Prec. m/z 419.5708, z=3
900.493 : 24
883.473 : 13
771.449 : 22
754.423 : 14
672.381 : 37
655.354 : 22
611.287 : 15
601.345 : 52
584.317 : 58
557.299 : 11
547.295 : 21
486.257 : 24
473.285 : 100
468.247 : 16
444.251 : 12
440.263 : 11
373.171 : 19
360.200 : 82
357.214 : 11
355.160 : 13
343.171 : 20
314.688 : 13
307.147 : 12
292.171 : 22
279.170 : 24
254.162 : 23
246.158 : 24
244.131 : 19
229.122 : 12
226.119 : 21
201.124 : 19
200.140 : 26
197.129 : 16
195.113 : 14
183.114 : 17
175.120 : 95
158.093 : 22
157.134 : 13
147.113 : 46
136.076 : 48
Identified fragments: 158.093 [y1-NH3], 175.120 [y1], 201.124 [a2], 229.122 [b2], 244.131 [internal DK], 246.158 [y2], 343.171 [y3-NH3], 355.160 [internal DKE-H2O], 357.214 [b3], 360.200 [y3], 373.171 [internal DKE], 468.247 [b4-H2O], 473.285 [y4], 486.257 [b4], 584.317 [y5-NH3], 601.345 [y5], 655.354 [y6-NH3], 672.381 [y6], 754.423 [y7-NH3], 771.449 [y7], 883.473 [y8-NH3], 900.493 [y8]
Proposed sequence: LDKEVAQLNAR [99%]
Modifications: none; Elemental formula: C53H93N17O18; Monoisotopic mass: 1255.6884 Da; Backbone bonds with an ion: 9 of 10; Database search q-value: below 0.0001; Neutral mass: 1255.691 Da; Order taken from the database: L1-D2

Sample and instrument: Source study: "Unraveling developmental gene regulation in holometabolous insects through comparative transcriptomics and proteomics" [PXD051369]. Sampled organism(s): Bombyx mori. Sample details: material: whole animal; time: pupa, day 3 post-pupation; stage: pupa. Cleavage enzyme: trypsin. The peptide ions were fragmented by HCD; the mass spectrometer was Orbitrap Exploris 480.